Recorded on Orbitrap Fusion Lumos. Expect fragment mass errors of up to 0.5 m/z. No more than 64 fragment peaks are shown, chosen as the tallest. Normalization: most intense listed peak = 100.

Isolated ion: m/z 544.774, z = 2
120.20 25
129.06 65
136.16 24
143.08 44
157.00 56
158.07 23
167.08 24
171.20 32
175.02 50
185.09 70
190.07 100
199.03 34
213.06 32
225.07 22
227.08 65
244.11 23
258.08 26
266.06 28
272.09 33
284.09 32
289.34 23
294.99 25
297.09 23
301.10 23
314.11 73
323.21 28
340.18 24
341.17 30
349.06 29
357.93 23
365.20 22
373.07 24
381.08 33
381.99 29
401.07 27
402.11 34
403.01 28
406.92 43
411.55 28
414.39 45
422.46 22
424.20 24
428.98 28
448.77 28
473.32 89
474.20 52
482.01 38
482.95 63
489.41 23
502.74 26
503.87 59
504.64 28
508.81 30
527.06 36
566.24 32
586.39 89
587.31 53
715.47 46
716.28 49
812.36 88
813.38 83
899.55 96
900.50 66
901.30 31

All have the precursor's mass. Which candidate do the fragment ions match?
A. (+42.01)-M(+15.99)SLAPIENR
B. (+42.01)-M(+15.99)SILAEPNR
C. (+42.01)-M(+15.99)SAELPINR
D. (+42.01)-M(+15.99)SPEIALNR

Answer: D
Count the b and y ions that match: 7 for A, 8 for B, 7 for C and 12 for D.

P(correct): 99%
Identified fragments:
b1	190.07
y8	899.55
y4	473.32
y5	586.39
y7	812.36
y8 iso1	900.50
y1	175.02
y6	715.47
y7^2+	406.92